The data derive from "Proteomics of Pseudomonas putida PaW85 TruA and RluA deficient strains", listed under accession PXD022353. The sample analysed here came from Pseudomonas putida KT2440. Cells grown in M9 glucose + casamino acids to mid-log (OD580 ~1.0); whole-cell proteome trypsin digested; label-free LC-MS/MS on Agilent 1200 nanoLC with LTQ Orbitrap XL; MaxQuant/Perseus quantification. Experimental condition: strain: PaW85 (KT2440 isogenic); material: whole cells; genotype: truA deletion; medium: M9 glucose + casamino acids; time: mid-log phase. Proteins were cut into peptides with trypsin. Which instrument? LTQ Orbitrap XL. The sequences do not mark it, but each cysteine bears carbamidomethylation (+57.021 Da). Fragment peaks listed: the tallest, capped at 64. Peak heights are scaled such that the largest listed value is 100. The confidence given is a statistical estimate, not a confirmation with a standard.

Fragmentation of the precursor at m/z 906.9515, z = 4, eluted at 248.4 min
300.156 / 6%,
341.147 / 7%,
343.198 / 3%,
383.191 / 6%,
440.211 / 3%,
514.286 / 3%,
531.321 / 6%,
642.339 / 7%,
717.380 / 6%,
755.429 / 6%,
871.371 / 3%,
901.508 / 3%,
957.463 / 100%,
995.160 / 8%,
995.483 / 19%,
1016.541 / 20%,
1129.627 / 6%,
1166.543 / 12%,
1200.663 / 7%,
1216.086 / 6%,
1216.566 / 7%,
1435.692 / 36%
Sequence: VEATLQIPGGEVVANAEHEDMYAAIDALADKLDR - 0.90
Mods: none | Cleavages seen: 12 of 33 | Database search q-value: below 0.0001 | Taxon: Pseudomonas putida | Observed mass: 3623.777 Da | Stretches of unproven order: V1-A3, T4-L5, P8-V12, A14-A23, A27-L28, A29-D30, K31-R34
Ions assigned:
300.156 / 6% b3,
341.147 / 7% PGGE internal,
343.198 / 3% TLQ internal,
383.191 / 6% b4-H2O,
440.211 / 3% unknown,
514.286 / 3% b5,
531.321 / 6% y4,
642.339 / 7% b6,
717.380 / 6% y6,
755.429 / 6% b7,
871.371 / 3% unknown,
901.508 / 3% y8,
957.463 / 100% y27³⁺,
995.160 / 8% y28³⁺,
995.483 / 19% unknown,
1016.541 / 20% y9,
1129.627 / 6% y10,
1166.543 / 12% y21²⁺,
1200.663 / 7% y11,
1216.086 / 6% y22²⁺,
1216.566 / 7% unknown,
1435.692 / 36% y27²⁺